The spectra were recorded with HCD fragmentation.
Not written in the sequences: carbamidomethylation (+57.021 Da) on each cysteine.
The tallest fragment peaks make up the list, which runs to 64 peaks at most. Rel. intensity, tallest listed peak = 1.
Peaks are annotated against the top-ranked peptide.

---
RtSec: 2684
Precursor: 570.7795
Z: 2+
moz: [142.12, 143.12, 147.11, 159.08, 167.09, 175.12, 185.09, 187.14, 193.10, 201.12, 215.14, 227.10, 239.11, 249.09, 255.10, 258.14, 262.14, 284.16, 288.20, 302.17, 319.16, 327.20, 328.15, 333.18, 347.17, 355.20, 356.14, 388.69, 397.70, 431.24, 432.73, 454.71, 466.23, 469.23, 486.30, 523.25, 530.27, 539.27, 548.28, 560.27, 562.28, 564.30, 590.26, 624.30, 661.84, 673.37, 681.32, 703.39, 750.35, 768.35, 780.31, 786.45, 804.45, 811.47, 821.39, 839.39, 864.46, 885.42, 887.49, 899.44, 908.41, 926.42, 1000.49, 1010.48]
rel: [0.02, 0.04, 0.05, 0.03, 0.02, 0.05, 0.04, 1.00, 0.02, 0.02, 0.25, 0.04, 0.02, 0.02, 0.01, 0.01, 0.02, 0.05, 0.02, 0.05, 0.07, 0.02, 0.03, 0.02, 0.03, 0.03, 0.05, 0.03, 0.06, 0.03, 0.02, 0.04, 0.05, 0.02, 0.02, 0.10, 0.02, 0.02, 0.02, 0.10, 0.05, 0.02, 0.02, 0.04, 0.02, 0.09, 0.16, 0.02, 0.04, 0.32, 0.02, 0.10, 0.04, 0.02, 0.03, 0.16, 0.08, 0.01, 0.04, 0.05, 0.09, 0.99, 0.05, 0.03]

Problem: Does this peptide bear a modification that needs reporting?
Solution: None to report.

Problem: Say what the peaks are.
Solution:
* 147.11 = y1
* 262.14 = y2
* 319.16 = y3
* 466.23 = y4
* 523.25 = y5
* 624.30 = y6
* 681.32 = y7
* 768.35 = y8
* 839.39 = y9
* 926.42 = y10
* 215.14 = b2
* 302.17 = b3
* 750.35 = y8-H2O
* 908.41 = y10-H2O
* 454.71 = y10-H2O(2+)
* 284.16 = b3-H2O
* 355.20 = b4-H2O
* 187.14 = a2
* 159.08 = int SA
* 201.12 = int LS

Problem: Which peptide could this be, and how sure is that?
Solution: TLSASGTGFGDK
Match probability: 0.99

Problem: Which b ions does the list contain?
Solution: b2 and b3.

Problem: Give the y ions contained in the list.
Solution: y1, y2, y3, y4, y5, y6, y7, y8, y9 and y10.